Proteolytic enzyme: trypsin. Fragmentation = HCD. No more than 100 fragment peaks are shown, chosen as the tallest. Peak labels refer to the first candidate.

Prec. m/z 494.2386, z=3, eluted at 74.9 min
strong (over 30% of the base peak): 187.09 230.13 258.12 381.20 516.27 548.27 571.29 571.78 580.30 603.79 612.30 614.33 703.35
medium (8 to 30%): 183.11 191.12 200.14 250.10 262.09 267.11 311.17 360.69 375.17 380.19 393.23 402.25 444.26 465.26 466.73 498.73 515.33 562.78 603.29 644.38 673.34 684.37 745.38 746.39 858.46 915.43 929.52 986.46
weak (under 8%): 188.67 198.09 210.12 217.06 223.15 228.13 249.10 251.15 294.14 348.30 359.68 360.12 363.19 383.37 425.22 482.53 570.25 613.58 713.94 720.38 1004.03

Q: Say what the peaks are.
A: a2 230.13, b2 258.12, y5++ 360.69, int. QVM[+15.9949] 375.17, y6++ 425.22, y7-CH4SO++ 466.73, y7++ 498.73, y8-CH4SO++ 516.27, y8++ 548.27, y9-CH4SO++ 580.30, y9-H2O++ 603.29, y9-NH3++ 603.79, y9++ 612.30, y5-NH3 703.35, y5 720.38

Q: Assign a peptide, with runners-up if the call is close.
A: AWQVM[+15.9949]EPYRER
Confidence: confident

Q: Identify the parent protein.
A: Uncharacterized protein (CT2147, Q8KAK9), residues 266 to 276.

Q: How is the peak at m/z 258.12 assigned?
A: mz=258.12; ion=b2; description=the first 2 residues (AW), charge 1+

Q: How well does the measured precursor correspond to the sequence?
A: Since the calculated m/z is 494.2382, the error works out to +0.7 ppm.